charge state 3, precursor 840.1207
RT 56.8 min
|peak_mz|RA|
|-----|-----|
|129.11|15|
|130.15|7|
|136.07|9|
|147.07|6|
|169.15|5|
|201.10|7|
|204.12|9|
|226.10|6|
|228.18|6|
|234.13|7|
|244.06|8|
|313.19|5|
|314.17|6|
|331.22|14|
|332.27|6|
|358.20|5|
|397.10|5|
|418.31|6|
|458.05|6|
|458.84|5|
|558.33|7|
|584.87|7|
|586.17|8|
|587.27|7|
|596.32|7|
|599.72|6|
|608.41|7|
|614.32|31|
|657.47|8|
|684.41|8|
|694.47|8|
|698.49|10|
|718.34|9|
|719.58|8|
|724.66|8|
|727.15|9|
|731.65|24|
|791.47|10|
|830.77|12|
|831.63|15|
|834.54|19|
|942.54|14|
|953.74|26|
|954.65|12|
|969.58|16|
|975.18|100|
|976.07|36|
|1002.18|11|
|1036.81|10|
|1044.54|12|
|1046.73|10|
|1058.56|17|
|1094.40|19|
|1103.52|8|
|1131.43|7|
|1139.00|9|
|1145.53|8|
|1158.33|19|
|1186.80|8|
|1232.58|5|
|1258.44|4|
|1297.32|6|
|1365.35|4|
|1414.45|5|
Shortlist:
1) VERLTMQVSSLQREPFTIAQGK (90%)
Monoisotopic mass: 2517.3373 Da
Neutral mass: 2517.340 Da
Peak identities: {"147.07": "y1", "204.12": "y2", "694.47": "y12 2+", "830.77": "y15 2+", "1145.53": "y20 2+", "1044.54": "b9", "1131.43": "b10", "1094.40": "b19 2+", "1158.33": "b20 2+", "1186.80": "b21 2+", "791.47": "b21 3+", "129.11": "y1-H2O", "314.17": "y3-H2O", "942.54": "b16-H2O 2+", "201.10": "a2", "614.32": "b11-H2O 2+ or b11-NH3 2+", "1002.18": "b17 2+ or y18-H2O 2+", "1058.56": "b18 2+ or y19-H2O 2+", "834.54": "p-H2O 3+"}

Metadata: Taxon: Homo sapiens. The study asks which proteins associate with the CTP synthetase CTPS1. GFP-tagged CTPS1 or GFP alone was stably expressed in CTPS1-knockout HEK293T cells and pulled down with anti-GFP beads for interactor identification by LC-MS/MS, with four independent samples per bait. Experimental condition: strain: HEK293T; material: cells; extract: GFP-Trap immunoprecipitate, on-bead tryptic digest. Proteins were digested with trypsin. Instrument: Orbitrap Fusion, HCD. Fragment tolerance: 0.5 m/z.